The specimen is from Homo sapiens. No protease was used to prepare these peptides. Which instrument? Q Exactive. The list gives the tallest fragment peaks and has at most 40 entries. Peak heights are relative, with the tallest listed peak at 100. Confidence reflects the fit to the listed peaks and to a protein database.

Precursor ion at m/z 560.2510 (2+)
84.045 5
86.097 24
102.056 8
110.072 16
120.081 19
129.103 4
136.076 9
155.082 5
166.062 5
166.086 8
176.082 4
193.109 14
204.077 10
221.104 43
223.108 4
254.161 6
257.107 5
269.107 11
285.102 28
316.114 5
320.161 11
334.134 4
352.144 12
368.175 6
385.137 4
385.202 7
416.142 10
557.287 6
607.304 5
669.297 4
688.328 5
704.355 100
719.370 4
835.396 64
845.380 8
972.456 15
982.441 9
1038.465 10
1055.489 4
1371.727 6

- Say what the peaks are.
  166.09 (y1), 223.11 (y2), 320.16 (y3), 607.30 (y5), 704.36 (y6), 835.40 (y7), 972.46 (y8), 285.10 (b2), 416.14 (b3), 669.30 (b5), 221.10 (b2-CH4SO), 352.14 (b3-CH4SO), 257.11 (a2), 155.08 (int PG), 254.16 (int PR), 269.11 (int HM), 385.20 (int MPR), 110.07 (immonium H), 120.08 (immonium F)

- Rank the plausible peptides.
  M[Oxidation]HMPRMPGF
Certainty: high

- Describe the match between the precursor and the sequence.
  The calculated m/z is 560.2485, so the error is +4.5 ppm.

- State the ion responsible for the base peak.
  The annotation at m/z 704.355 is y6, which stands for the last 6 residues (PRMPGF), charge 1+.

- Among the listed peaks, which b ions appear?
  b2, b3 and b5.

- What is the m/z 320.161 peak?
  m/z: 320.161 | Ion: y3 | Description: the last 3 residues (PGF), charge 1+